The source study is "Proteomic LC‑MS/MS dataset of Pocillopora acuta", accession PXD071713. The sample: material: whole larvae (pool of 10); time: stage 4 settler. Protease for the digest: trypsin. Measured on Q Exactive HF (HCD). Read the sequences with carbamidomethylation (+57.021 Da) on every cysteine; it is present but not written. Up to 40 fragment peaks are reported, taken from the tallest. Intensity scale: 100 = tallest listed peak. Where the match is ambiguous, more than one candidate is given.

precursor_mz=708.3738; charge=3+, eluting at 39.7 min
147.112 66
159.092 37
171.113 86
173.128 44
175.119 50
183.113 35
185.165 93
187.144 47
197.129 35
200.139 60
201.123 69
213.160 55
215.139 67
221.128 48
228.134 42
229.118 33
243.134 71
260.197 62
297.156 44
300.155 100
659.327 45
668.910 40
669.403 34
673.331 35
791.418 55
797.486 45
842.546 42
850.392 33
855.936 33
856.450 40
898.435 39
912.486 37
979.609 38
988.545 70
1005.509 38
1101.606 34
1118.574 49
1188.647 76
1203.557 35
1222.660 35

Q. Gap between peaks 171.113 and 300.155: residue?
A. Peak-to-peak difference 129.042; matches glutamate (E), residue mass 129.043.

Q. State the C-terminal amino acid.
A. Lysine, symbol K.

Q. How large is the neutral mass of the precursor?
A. With 1.00728 as the proton mass, (m/z − 1.00728) × 3 = 2122.100 Da.

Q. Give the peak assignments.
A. y1 +K (147.11), y2 +L (260.20), y8 (842.55), y9 +H (979.61), y11 +NE (1222.66), y14 2+ +MEV (791.42), y15 2+ +E (855.94), y16 2+ +L (912.49), y18 2+ +GE (1005.51), b2 +IG (171.11), b3 +E (300.16), b6 +LEM (673.33)

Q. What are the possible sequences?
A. IGELEMEVNEHGIVIEALK
Assignment confidence: 99%

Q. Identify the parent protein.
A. Prefoldin subunit 2 (pdam_00001842, A0A3M6TNW9, Pocillopora damicornis), residues 38 to 56; it is shared, with other genes numbering 1.